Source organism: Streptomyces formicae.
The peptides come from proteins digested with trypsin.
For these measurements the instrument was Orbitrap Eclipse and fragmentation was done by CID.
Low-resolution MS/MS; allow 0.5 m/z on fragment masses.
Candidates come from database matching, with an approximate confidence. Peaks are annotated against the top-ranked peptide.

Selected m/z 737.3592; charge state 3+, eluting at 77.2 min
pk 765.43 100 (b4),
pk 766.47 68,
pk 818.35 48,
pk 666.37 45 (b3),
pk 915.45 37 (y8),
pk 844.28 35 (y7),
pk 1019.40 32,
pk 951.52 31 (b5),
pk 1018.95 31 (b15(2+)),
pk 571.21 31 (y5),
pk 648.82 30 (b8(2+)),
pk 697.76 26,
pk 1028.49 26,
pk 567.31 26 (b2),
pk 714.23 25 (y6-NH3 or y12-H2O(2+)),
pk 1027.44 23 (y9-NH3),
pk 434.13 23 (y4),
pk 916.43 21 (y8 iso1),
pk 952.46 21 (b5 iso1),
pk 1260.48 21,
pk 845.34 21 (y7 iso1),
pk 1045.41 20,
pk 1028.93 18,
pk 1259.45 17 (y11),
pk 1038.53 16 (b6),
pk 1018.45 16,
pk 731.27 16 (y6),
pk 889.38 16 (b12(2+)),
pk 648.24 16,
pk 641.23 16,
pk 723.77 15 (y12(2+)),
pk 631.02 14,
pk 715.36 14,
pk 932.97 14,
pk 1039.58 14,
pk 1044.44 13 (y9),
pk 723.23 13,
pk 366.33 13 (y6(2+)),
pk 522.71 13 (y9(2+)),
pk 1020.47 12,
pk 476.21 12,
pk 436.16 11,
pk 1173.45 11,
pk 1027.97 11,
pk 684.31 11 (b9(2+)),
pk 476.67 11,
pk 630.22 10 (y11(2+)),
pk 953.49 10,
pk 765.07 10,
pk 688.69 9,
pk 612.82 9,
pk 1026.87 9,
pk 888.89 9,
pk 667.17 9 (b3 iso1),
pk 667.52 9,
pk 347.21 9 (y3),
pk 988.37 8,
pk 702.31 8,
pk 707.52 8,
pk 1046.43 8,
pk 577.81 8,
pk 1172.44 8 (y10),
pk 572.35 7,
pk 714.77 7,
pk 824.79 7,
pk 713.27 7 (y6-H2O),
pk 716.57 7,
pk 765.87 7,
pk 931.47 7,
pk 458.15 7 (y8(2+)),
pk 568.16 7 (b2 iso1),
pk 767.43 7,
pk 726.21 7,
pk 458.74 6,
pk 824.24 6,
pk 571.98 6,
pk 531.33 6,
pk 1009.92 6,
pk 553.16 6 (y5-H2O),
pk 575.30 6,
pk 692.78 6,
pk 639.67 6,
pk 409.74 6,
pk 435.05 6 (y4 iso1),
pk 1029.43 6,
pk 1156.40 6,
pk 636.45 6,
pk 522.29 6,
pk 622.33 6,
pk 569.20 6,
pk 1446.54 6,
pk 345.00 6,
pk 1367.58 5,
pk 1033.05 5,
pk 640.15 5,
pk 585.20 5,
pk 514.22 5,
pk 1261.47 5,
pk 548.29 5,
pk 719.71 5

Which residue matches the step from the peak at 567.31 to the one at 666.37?
The gap is 99.06, which matches valine (V), residue mass 99.07.

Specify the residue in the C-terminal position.
Arginine, R.

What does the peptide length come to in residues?
Peptide length = 16 residues.

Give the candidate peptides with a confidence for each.
1. [TMTpro]-FDVVWSQEALC[Carbamidomethyl]HSGDR	99%

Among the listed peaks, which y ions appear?
y3, y4, y5, y6, y7, y8, y9, y10, y11 and y12.